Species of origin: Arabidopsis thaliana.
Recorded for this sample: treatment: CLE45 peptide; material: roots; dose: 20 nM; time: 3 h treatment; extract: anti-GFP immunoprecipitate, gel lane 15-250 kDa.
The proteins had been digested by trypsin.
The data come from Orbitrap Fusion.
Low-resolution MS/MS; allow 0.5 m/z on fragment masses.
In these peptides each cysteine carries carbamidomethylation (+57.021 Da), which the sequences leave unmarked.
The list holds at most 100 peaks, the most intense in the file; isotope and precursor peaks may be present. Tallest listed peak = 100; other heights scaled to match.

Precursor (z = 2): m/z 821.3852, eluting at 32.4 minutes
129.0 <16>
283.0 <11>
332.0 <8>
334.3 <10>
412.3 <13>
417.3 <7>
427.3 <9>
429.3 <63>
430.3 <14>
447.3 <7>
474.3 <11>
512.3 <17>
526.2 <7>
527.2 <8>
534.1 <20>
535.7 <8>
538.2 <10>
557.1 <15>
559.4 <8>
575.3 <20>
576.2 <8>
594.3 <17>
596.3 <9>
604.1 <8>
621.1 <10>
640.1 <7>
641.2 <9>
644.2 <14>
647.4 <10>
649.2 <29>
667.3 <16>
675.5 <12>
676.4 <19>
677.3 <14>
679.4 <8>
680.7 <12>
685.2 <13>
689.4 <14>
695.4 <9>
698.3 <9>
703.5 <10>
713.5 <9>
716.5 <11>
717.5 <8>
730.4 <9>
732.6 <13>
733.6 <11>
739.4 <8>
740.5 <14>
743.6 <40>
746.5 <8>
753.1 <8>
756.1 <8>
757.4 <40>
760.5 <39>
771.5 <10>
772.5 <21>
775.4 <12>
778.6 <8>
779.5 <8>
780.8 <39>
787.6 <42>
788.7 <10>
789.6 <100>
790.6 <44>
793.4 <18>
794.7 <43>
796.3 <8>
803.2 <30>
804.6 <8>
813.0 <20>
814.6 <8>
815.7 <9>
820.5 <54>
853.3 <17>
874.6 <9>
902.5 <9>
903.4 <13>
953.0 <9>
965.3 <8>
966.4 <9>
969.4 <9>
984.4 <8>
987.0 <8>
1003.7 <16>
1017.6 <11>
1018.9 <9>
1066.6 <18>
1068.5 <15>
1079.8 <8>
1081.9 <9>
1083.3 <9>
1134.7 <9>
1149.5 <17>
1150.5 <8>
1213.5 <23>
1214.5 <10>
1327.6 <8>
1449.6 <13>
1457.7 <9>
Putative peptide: KGEEMTINYM(+15.99)PGQK (99%)
Formula: C69H112N18O24S2
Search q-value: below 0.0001
Assigned peaks: y4+ (429.3); y6+ (739.4); y7+ (853.3); y8+ (966.4); y11+ (1327.6); y13++ (757.4); b5+ (575.3); b6+ (676.4); b7+ (789.6); b8+ (903.4); b9+ (1066.6); b10+ (1213.5); y4-NH3+ (412.3); y5-NH3+ (559.4); b7-H2O+ (771.5); b7-NH3+ (772.5); b4-NH3+ or y7++ (427.3); y4+ iso1 (430.3); b7+ iso1 (790.6); b10+ iso1 (1214.5)